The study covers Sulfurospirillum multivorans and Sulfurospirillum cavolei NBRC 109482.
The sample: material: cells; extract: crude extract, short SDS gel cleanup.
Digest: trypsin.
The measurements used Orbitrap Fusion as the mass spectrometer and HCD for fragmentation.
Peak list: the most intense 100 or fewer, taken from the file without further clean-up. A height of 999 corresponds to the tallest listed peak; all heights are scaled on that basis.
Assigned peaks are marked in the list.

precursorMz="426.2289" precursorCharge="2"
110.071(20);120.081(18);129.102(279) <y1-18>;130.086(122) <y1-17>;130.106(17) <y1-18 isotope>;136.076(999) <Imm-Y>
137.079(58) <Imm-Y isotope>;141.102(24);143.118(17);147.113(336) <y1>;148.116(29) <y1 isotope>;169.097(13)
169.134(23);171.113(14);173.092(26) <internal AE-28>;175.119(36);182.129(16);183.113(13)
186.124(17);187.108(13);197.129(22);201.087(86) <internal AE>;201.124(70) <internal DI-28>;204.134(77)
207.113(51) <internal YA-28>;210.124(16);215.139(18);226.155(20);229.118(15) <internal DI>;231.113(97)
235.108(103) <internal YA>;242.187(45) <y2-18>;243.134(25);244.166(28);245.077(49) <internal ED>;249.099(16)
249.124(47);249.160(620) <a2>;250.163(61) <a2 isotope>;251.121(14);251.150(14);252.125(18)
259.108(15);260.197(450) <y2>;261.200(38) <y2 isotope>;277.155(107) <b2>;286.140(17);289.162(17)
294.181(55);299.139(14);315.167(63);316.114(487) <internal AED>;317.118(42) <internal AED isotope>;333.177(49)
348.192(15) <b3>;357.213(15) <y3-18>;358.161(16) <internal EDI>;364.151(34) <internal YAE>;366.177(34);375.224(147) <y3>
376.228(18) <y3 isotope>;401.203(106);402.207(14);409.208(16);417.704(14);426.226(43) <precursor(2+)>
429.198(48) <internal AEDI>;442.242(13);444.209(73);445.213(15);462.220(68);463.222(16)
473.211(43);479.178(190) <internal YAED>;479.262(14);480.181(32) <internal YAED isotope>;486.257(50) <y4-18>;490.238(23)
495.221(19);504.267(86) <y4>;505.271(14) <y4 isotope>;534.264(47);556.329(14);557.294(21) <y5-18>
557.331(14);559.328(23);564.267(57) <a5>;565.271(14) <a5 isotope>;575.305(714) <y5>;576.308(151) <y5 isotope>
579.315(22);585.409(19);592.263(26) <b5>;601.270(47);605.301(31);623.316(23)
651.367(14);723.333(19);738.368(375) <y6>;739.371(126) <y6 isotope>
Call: LYAEDIK, probability 0.99
Modified residues: none | Molecular formula: C39H62N8O13 | Precursor error: -0.5 ppm | Bonds covered: 6 of 6 | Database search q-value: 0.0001 | Protein match: Argininosuccinate lyase (argH, A0AA86DZ44) | Protein positions: 30-36 | Protein's organism: Sulfurospirillum multivorans | Neutral mass: 850.443 Da | Stretches of unproven order: none